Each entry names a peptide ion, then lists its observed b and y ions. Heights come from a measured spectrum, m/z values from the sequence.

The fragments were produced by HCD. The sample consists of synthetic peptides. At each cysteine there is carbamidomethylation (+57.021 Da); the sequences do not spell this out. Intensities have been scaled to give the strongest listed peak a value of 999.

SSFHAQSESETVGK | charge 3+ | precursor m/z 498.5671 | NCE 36
```
147.11	173 [y1]
175.07	200 [b2]
204.13	999 [y2]
303.20	400 [y3]
329.65	36 [b6(2+)]
404.25	503 [y4]
459.20	294 [b4]
530.24	297 [b5]
533.29	172 [y5]
586.78	131 [y11(2+)]
596.25	14 [b11(2+)]
620.33	683 [y6]
658.29	247 [b6]
660.31	33 [y12(2+)]
703.83	12 [y13(2+)]
745.33	138 [b7]
749.37	75 [y7]
836.40	156 [y8]
874.37	55 [b8]
964.46	54 [y9]
1035.50	130 [y10]
```

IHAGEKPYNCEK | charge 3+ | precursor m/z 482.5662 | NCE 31
```
147.11	103 [y1]
251.15	588 [b2]
276.16	22 [y2]
318.68	2 [b6(2+)]
322.19	116 [b3]
367.20	11 [b7(2+)]
379.21	19 [b4]
405.68	337 [y6(2+)]
436.19	61 [y3]
448.73	8 [b8(2+)]
469.72	96 [y7(2+)]
505.76	4 [b9(2+)]
508.25	63 [b5]
534.24	16 [y8(2+)]
550.23	112 [y4]
562.76	183 [y9(2+)]
585.77	13 [b10(2+)]
598.27	999 [y10(2+)]
636.35	26 [b6]
650.29	14 [b11(2+)]
666.80	178 [y11(2+)]
713.29	122 [y5]
810.35	481 [y6]
938.44	22 [y7]
1124.50	20 [y9]
1195.54	7 [y10]
```

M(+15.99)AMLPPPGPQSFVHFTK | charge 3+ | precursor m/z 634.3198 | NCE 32
```
147.11	85 [y1]
219.08	72 [b2]
248.16	84 [y2]
350.12	469 [b3]
395.23	99 [y3]
463.20	91 [b4]
532.29	107 [y4]
545.79	86 [y9(2+)]
560.26	98 [b5]
574.30	40 [y10(2+)]
622.82	257 [y11(2+)]
631.36	39 [y5]
657.31	28 [b6]
671.35	833 [y12(2+)]
719.88	999 [y13(2+)]
754.36	28 [b7]
776.42	47 [y14(2+)]
778.42	38 [y6]
811.38	60 [b8]
865.46	121 [y7]
993.52	24 [y8]
1090.57	39 [y9]
1147.59	83 [y10]
1244.64	213 [y11]
1341.69	86 [y12]
1438.75	29 [y13]
```

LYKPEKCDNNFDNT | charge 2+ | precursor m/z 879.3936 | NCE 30
```
120.07	85 [y1]
234.11	152 [y2]
277.15	291 [b2]
405.25	80 [b3]
631.34	89 [b5]
631.80	155 [b10(2+)]
724.29	85 [y6]
741.32	247 [y12(2+)]
762.84	245 [b12(2+)]
1034.50	120 [b8]
1127.44	118 [y9]
1262.58	114 [b10]
1353.54	999 [y11]
1409.65	103 [b11]
1481.63	135 [y12]
1524.68	147 [b12]
```

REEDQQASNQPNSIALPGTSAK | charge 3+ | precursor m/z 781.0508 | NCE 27
```
147.11	92 [y1]
393.67	95 [b6(2+)]
415.19	48 [b3]
429.19	109 [b7(2+)]
472.71	71 [b8(2+)]
529.73	139 [b9(2+)]
530.22	113 [b4]
560.30	999 [y6]
578.32	442 [y12(2+)]
593.76	401 [b10(2+)]
658.28	89 [b5]
673.39	235 [y7]
742.82	83 [b13(2+)]
744.43	686 [y8]
786.34	203 [b6]
834.88	76 [b15(2+)]
857.51	88 [y9]
891.42	59 [b16(2+)]
944.41	196 [b8]
968.46	85 [b18(2+)]
1155.64	806 [y12]
1186.51	646 [b10]
```

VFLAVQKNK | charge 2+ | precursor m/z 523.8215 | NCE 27
```
147.11	64 [y1]
247.14	976 [b2]
261.16	133 [y2]
308.69	17 [y5(2+)]
344.21	50 [y6(2+)]
360.23	280 [b3]
389.25	91 [y3]
400.75	640 [y7(2+)]
431.27	148 [b4]
474.29	640 [y8(2+)]
517.31	207 [y4]
530.33	51 [b5]
616.38	359 [y5]
658.39	22 [b6]
687.41	773 [y6]
786.49	14 [b7]
800.50	999 [y7]
900.53	39 [b8]
947.57	111 [y8]
```

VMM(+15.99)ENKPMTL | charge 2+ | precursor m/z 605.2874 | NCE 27
```
132.10	161 [y1]
231.12	350 [b2]
233.15	500 [y2]
378.15	225 [b3]
423.70	31 [b7(2+)]
461.24	323 [y4]
490.23	390 [y8(2+)]
507.19	69 [b4]
539.74	76 [b9(2+)]
555.75	635 [y9(2+)]
589.34	123 [y5]
621.24	83 [b5]
703.38	252 [y6]
749.33	65 [b6]
832.42	435 [y7]
977.43	303 [b8]
979.46	999 [y8]
1078.47	100 [b9]
1110.50	134 [y9]
```

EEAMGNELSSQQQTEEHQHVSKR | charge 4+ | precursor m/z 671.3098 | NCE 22
```
259.09	92 [b2]
330.13	76 [b3]
574.62	170 [y14(3+)]
603.63	157 [y15(3+)]
641.32	157 [y16(3+)]
684.33	140 [y17(3+)]
689.84	118 [y11(2+)]
722.35	122 [y18(3+)]
741.36	999 [y19(3+)]
753.87	121 [y12(2+)]
761.28	86 [b7]
785.04	186 [y20(3+)]
808.72	322 [y21(3+)]
817.90	61 [y13(2+)]
861.42	125 [y14(2+)]
904.94	282 [y15(2+)]
```

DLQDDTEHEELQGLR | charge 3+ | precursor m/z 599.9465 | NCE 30
```
175.12	142 [y1]
229.12	300 [b2]
288.20	22 [y2]
345.22	217 [y3]
357.18	55 [b3]
473.28	219 [y4]
491.26	322 [y8(2+)]
555.78	58 [y9(2+)]
586.37	186 [y5]
606.30	180 [y10(2+)]
663.82	292 [y11(2+)]
715.41	211 [y6]
721.33	999 [y12(2+)]
785.36	575 [y13(2+)]
841.90	15 [y14(2+)]
844.45	310 [y7]
981.51	205 [y8]
1110.55	43 [y9]
1211.60	16 [y10]
```